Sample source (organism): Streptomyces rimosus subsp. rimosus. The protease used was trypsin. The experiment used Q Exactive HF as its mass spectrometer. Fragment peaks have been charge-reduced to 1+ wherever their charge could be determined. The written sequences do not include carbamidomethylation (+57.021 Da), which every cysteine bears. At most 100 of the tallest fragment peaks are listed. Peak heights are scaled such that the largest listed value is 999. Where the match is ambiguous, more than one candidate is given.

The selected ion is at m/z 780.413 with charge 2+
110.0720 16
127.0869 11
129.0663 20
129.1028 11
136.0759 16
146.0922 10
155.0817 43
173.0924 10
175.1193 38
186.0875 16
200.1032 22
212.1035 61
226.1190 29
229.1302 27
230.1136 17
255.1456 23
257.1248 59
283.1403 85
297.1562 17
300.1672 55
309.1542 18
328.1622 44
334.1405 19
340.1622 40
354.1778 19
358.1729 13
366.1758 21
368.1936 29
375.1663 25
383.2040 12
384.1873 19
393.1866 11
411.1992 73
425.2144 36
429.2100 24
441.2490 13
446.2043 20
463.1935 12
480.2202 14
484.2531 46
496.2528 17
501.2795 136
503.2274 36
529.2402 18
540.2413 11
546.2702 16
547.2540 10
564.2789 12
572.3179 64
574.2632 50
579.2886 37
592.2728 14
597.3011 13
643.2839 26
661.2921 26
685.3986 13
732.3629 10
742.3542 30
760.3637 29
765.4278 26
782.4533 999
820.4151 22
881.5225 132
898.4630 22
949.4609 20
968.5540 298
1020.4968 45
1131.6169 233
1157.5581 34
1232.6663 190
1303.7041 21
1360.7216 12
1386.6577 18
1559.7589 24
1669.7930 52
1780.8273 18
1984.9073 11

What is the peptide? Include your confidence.
#1 AGAGATYSVPIAPGATR, firm

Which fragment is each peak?
y(1)	175.1193
y(5)	501.2795
y(6)	572.3179
y(7)	685.3986
y(8)	782.4533
y(9)	881.5225
y(10)	968.5540
y(11)	1131.6169
y(12)	1232.6663
y(13)	1303.7041
y(14)	1360.7216
b(2)	129.0663
b(3)	200.1032
b(4)	257.1248
b(5)	328.1622
b(6)	429.2100
b(7)	592.2728
y(5)-NH3	484.2531
y(8)-NH3	765.4278
b(6)-H2O	411.1992
b(7)-H2O	574.2632
b(8)-H2O	661.2921
b(9)-H2O	760.3637
a(4)	229.1302
a(5)	300.1672
a(7)	564.2789
int PG-CO	127.0869
int PG	155.0817
int AT	173.0924
int GAG	186.0875
int GAT-H2O	212.1035
int APG	226.1190
int GAT	230.1136
int APGA	297.1562
imm(Y)	136.0759

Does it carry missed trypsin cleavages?
None were missed.

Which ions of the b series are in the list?
b2, b3, b4, b5, b6 and b7.

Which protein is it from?
DUF11 domain-containing protein (SRIMR7_04780, A0ABY3YVC4), residues 105 to 121.

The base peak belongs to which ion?
It is y(8) at m/z 782.4533: the last 8 residues (PIAPGATR), charge 1+.